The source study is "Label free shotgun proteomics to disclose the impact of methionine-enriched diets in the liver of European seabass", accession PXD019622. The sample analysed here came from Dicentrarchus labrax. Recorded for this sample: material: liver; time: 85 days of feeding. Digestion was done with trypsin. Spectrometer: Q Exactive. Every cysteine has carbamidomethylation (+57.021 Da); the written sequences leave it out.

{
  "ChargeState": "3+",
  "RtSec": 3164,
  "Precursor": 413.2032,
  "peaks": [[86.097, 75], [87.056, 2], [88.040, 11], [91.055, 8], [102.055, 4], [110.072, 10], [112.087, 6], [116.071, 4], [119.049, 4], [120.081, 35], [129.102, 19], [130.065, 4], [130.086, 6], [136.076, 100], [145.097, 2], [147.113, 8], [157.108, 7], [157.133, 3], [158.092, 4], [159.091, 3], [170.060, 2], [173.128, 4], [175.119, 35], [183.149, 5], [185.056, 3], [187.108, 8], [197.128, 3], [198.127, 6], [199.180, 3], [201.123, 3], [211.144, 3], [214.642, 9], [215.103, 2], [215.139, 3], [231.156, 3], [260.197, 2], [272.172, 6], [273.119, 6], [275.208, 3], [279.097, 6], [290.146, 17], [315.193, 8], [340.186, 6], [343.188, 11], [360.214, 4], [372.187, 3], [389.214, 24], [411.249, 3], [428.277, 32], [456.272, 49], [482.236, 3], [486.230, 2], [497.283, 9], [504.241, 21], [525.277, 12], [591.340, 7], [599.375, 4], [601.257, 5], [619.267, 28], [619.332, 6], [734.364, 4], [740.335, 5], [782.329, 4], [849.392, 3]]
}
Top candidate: RWIYDDVDR
Certainty: near certain, 99%
Modified residues: none
Precursor error: -0.8 ppm
Explained intensity: 69%
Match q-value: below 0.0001
From protein: Calumenin b (calub, A0A8C4IGT2)
Neutral mass: 1236.588 Da
Stretches of unproven order: R1-W2
Matched peaks: y1 (175.12); y2 (290.15); y3 (389.21); y4 (504.24); y5 (619.27); y6 (782.33); b2 (343.19); b3 (456.27); b4 (619.33); b5 (734.36); b6 (849.39); y1-H2O (157.11); y1-NH3 (158.09); y2-NH3 (273.12); y3-NH3 (372.19); y4-H2O (486.23); y5-H2O (601.26); a2 (315.19); a3 (428.28); a4 (591.34); int. DV-CO (187.11); int. DV (215.10); int. YD (279.10); imm(L/I) (86.10); imm(D) (88.04); imm(R-NH3) (112.09); imm(Y) (136.08); imm(W) (159.09)